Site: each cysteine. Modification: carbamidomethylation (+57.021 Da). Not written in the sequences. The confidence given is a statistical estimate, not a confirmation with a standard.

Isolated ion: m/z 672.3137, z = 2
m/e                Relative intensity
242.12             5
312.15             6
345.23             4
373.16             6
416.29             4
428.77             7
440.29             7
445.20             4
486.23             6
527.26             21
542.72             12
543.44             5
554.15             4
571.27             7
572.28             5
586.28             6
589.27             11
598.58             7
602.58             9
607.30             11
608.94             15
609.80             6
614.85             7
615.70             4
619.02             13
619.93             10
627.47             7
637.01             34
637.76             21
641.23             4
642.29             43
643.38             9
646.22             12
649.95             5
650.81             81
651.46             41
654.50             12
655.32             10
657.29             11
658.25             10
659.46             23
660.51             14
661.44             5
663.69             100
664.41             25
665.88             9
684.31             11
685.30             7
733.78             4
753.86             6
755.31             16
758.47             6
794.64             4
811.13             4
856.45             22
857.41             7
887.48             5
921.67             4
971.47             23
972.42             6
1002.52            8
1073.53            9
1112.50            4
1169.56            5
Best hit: [+43.0058]-SELDTIDSQHR (0.90)
PTMs: carbamylation on the N-terminus
Intensity explained: 42%
Bond coverage: 10 of 10
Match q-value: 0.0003
Order not shown by the fragments: none
Explained peaks:
mz,ion
242.12,b2-H2O
312.15,y2
345.23,a3
373.16,b3
428.77,y7++
440.29,y3
486.23,y8++
527.26,y4
542.72,y9++
571.27,b5-H2O
589.27,b5
607.30,y10++
642.29,y5
643.38,y5 isotope
663.69,p-H2O++
684.31,b6-H2O
755.31,y6
856.45,y7
857.41,y7 isotope
971.47,y8
972.42,y8 isotope
1169.56,b10

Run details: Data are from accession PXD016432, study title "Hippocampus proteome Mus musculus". The biological source of the sample is Mus musculus. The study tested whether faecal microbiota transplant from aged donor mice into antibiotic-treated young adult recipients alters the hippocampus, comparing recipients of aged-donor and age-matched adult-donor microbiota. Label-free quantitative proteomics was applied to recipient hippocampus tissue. Enzyme: trypsin. Setup: Orbitrap Fusion ETD, CID. Fragments were measured at unit resolution, so match them within 0.5 m/z.